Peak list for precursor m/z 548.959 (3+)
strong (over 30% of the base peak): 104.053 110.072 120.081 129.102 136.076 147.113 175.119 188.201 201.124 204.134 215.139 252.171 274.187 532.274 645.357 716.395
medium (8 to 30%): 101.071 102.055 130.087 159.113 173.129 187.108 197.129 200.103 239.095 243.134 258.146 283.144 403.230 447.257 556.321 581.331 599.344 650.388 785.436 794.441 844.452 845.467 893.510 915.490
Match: EIVSVAMAQALEEVR
Certainty: almost certain
Could also be: none found
PTMs: none; Molecular formula: C70H121N19O24S; Calculated mass: 1643.8553 Da; From protein: Golgin subfamily A member 1 (GOLGA1, Q92805); Position in protein: 476-490; Organism: Homo sapiens; Neutral mass: 1643.855 Da; Residues whose order the peaks leave open: E1-I2, V3-A6
Annotated peaks: y1 (175.119), y2 (274.187), y3 (403.230), y4 (532.274), y5 (645.357), y6 (716.395), y7 (844.452), y8 (915.490), b2 (243.134), b6 (599.344), b6-H2O (581.331), a1 (102.055), a2 (215.139), SVA internal (258.146), Imm-Q (101.071), Imm-M (104.053)

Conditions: The origin of the sample is Homo sapiens. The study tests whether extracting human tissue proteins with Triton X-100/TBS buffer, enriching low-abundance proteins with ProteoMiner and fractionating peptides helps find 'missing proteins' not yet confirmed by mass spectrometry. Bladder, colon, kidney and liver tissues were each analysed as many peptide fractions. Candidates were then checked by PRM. Conditions of this sample: material: bladder tissue; method: LC-MS/MS, Q Exactive HF. The protease used was trypsin. Fragmented by HCD.